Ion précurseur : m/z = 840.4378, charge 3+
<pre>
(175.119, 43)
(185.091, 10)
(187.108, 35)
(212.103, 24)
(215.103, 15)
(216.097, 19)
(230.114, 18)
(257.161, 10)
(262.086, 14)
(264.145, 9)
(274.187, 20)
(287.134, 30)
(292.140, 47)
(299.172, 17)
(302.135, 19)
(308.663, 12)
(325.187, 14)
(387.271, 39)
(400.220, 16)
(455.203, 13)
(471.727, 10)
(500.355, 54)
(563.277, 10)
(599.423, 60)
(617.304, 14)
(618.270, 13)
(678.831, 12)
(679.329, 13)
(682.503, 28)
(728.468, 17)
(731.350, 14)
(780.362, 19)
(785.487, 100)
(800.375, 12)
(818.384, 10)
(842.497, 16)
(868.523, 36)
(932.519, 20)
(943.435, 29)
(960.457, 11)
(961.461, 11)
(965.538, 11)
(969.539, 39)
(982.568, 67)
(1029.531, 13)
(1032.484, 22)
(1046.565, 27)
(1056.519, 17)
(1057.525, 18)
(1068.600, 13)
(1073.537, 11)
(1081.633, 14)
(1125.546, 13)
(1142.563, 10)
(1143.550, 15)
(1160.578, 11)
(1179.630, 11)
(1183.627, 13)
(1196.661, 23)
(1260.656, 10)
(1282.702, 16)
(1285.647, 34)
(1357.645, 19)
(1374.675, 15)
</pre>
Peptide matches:
  QTIPH[Carbamidomethyl]YYLSVDVNM[Oxidation]GEVLLVR, probability 70%
Identified fragments: 175.119: y1 +R, 274.187: y2 +V, 387.271: y3 +L, 500.355: y4 +L, 599.423: y5 +V, 728.468: y6 +E, 785.487: y7 +G, 932.519: y8 +M[Oxidation], 1046.565: y9 +N, 1260.656: y11 +DV, 230.114: b2 +QT, 960.457: b7, 1073.537: b8 +L, 1160.578: b9 +S, 1374.675: b11 +VD, 257.161: y2-NH3, 868.523: y8-CH4SO, 982.568: y9-CH4SO, 1029.531: y9-NH3, 1081.633: y10-CH4SO, 1196.661: y11-CH4SO, 212.103: b2-H2O, 325.187: b3-H2O, 617.304: b5-NH3, 308.663: b5-H2O++, 780.362: b6-NH3, 943.435: b7-NH3, 471.727: b7-H2O++, 1056.519: b8-NH3, 1142.563: b9-H2O, 1143.550: b9-NH3, 1357.645: b11-NH3, 678.831: b11-H2O++, 679.329: b11-NH3++, 187.108: int(SV), 215.103: int(VD), 262.086: int(NM[Oxidation]), 264.145: int(PH[Carbamidomethyl]-CO), 292.140: int(PH[Carbamidomethyl]), 302.135: int(SVD), 455.203: int(PH[Carbamidomethyl]Y), 618.270: int(PH[Carbamidomethyl]YY), 731.350: int(PH[Carbamidomethyl]YYL), 818.384: int(PH[Carbamidomethyl]YYLS), 961.461: b7 isotope, 1057.525: b8-NH3 isotope

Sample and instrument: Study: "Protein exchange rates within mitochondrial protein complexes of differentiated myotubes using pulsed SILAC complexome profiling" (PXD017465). The sample was prepared from Mus musculus. Differentiated mouse C2C12 myotubes were pulse-labelled with heavy SILAC amino acids for 6 or 7 hours. Mitochondrial complexes were separated by blue native PAGE and the gel was cut into 48 slices, to measure protein exchange rates within mitochondrial complexes. Experimental condition: strain: C2C12; material: differentiated myotubes, mitochondrial fraction; treatment: pulsed SILAC heavy arginine and lysine; time: 7 hours labelling. Cleaved with trypsin. Instrument used: Q Exactive. Fragmentation used: HCD.